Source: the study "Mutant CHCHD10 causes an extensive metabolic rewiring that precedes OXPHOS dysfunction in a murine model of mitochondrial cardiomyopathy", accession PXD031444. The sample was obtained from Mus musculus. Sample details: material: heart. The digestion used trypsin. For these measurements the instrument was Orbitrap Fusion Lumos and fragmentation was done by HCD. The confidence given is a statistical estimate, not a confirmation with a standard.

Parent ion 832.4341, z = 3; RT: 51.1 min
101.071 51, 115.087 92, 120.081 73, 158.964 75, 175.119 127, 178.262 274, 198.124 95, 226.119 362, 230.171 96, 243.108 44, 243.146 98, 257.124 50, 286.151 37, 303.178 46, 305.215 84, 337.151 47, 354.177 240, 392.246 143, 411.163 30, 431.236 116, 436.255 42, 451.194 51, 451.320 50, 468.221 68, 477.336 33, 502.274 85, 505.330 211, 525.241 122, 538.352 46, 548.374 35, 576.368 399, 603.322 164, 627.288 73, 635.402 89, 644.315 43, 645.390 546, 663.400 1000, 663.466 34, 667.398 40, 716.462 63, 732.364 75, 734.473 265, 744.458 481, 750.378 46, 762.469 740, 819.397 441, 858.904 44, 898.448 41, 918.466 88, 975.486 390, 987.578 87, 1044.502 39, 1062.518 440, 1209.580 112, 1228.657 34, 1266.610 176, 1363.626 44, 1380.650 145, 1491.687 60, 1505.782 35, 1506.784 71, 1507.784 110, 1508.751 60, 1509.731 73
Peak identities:
m/z 175.119: y1+ +R
m/z 303.178: y2+ +Q
m/z 431.236: y4+ +GA
m/z 502.274: y5+ +A
m/z 603.322: y6+ +T
m/z 732.364: y7+ +E
m/z 819.397: y8+ +S
m/z 918.466: y9+ +V
m/z 975.486: y10+ +G
m/z 1062.518: y11+ +S
m/z 1209.580: y12+ +F
m/z 1266.610: y13+ +G
m/z 1380.650: y14+ +N
m/z 392.246: b1+ +(tmtpro)-S
m/z 505.330: b2+ +L
m/z 576.368: b3+ +A
m/z 663.400: b4+ +S
m/z 762.469: b5+ +V
m/z 987.578: b7+ +PQ
m/z 286.151: y2-NH3+
m/z 1044.502: y11-H2O+
m/z 1363.626: y14-NH3+
m/z 1491.687: y15-NH3+
m/z 858.904: y17-NH3++
m/z 645.390: b4-H2O+
m/z 744.458: b5-H2O+
m/z 477.336: a2+
m/z 548.374: a3+
m/z 635.402: a4+
m/z 734.473: a5+
m/z 198.124: int(PQ-CO)
m/z 226.119: int(PQ)
m/z 243.108: int(QN)
m/z 257.124: int(QQ)
m/z 354.177: int(PQQ)
m/z 468.221: int(PQQN)
m/z 525.241: int(PQQNG)
m/z 101.071: imm(Q)
m/z 120.081: imm(F)
m/z 305.215: intact tag
Interpretation: (tmtpro)-SLASVPQQNGFSGVSETAGAQR
Conf.: firm, 99%
Formula: C99[13C]7H172N30[15N]2O37
Calculated monoisotopic mass: 2494.2737 Da
Mass error: +2.7 ppm
Explained intensity: 83%
Backbone bonds with an ion: 19 of 21
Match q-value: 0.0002
Source protein: Synaptopodin-2 (Synpo2, Q91YE8)
Precursor neutral mass: 2494.280 Da
Residues whose order the peaks leave open: P6-Q7, G19-A20